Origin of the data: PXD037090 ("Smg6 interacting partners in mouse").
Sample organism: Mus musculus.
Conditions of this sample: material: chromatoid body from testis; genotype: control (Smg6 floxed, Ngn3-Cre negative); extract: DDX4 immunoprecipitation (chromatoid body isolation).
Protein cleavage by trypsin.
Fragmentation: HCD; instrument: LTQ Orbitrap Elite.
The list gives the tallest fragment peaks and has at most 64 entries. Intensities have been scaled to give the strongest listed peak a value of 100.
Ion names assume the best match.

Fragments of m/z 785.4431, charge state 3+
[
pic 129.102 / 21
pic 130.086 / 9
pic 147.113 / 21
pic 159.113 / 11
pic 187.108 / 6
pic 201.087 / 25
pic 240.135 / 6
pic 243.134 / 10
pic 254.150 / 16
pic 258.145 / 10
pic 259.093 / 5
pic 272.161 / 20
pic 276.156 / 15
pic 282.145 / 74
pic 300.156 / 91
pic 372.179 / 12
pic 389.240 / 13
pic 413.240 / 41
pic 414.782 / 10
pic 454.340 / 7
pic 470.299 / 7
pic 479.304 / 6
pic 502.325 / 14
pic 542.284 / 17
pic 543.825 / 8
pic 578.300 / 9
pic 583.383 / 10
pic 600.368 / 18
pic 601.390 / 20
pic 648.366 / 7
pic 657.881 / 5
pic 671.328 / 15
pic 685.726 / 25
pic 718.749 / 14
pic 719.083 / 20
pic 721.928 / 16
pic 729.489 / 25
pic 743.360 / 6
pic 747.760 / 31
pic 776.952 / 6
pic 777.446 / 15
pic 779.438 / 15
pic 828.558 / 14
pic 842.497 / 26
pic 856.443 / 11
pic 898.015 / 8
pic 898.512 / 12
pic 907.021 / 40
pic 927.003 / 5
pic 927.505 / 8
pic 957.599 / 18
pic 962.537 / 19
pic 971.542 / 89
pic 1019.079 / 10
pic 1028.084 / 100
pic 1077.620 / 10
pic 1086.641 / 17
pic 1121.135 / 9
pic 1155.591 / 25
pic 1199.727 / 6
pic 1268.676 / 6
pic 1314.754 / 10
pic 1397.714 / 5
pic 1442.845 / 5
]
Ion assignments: 129.102 -> y1-H2O | 130.086 -> y1-NH3 | 147.113 -> y1 | 159.113 -> int. SV-CO | 187.108 -> int. SV | 201.087 -> b2 | 243.134 -> int. LE | 258.145 -> y2-H2O | 259.093 -> int. EE | 272.161 -> a3 | 276.156 -> y2 | 282.145 -> b3-H2O | 300.156 -> b3 | 372.179 -> int. LEE | 389.240 -> y3 | 413.240 -> b4 | 414.782 -> y7²⁺ | 454.340 -> int. KVLL | 470.299 -> y8-H2O²⁺ | 479.304 -> y8²⁺ | 502.325 -> y4 | 542.284 -> b5 | 543.825 -> y9²⁺ | 578.300 -> b10²⁺ | 583.383 -> y5-H2O | 600.368 -> y10²⁺ | 601.390 -> y5 | 657.881 -> y11²⁺ | 671.328 -> b6 | 685.726 -> y17³⁺ | 718.749 -> y18³⁺ | 719.083 -> y18³⁺+i | 721.928 -> y12²⁺ | 729.489 -> y6 | 747.760 -> y19³⁺ | 776.952 -> y13-H2O²⁺ | 777.446 -> y13-NH3²⁺ | 779.438 -> prec-H2O³⁺ | 828.558 -> y7 | 842.497 -> y14²⁺ | 898.015 -> y15-H2O²⁺ | 898.512 -> y15-NH3²⁺ | 907.021 -> y15²⁺ | 927.003 -> b16²⁺ | 927.505 -> b16²⁺+i | 957.599 -> y8 | 962.537 -> y16-H2O²⁺ | 971.542 -> y16²⁺ | 1019.079 -> y17-H2O²⁺ | 1028.084 -> y17²⁺ | 1077.620 -> y18²⁺ | 1086.641 -> y9 | 1121.135 -> y19²⁺ | 1155.591 -> b10 | 1199.727 -> y10 | 1268.676 -> b11 | 1314.754 -> y11 | 1397.714 -> b12 | 1442.845 -> y12
Interpretation: [Acetyl]-ASVLEELQKDLEEVKVLLEK (prob. 99%)
Taxon: Mus musculus